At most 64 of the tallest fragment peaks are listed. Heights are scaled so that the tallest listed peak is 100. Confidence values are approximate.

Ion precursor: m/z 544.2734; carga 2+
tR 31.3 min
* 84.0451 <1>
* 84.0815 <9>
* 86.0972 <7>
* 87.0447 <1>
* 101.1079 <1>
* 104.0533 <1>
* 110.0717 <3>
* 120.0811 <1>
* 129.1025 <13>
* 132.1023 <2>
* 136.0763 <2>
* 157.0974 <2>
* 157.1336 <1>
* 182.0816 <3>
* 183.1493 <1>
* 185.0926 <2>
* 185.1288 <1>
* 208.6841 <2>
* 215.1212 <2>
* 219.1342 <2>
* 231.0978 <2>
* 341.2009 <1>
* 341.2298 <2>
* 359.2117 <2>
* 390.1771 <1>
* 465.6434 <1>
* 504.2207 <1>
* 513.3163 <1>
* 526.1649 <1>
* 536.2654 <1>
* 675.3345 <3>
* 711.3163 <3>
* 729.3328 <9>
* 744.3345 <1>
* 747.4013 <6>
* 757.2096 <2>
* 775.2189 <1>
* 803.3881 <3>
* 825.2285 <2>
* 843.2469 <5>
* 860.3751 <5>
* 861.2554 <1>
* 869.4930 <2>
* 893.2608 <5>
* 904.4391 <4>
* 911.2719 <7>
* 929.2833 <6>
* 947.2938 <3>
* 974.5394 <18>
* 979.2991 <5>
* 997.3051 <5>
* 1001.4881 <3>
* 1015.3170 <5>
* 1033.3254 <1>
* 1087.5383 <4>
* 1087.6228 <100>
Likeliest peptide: KVMPQNHSF (prob. 90%)
Molecular formula: C48H74N14O13S
Calculated monoisotopic mass: 1086.5280 Da
Error: +3.9 ppm
Bond coverage: 4 of 8
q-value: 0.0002
Protein: ATPase PAAT (PAAT, Q9H8K7)
Explained peaks: y3 +HSF 390.1771; y4 +N 504.2207; y6 +PQ 729.3328; y7 +M 860.3751; b3 +KVM 359.2117; y6-H2O 711.3163; b3-H2O 341.2009; b8-H2O 904.4391; a1 101.1079; precursor 1087.5383; immonium Q-NH3 84.0451; immonium K-NH3 84.0815; immonium M 104.0533; immonium H 110.0717; immonium F 120.0811

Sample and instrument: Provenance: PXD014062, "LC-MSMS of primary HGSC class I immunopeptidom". The analysed material came from Homo sapiens. Experimental condition: material: ovarian tumor tissue; clinical group: high-grade serous ovarian carcinoma; extract: MHC class I immunoprecipitated peptides (W6/32). Protease: none. These spectra were measured on Q Exactive HF.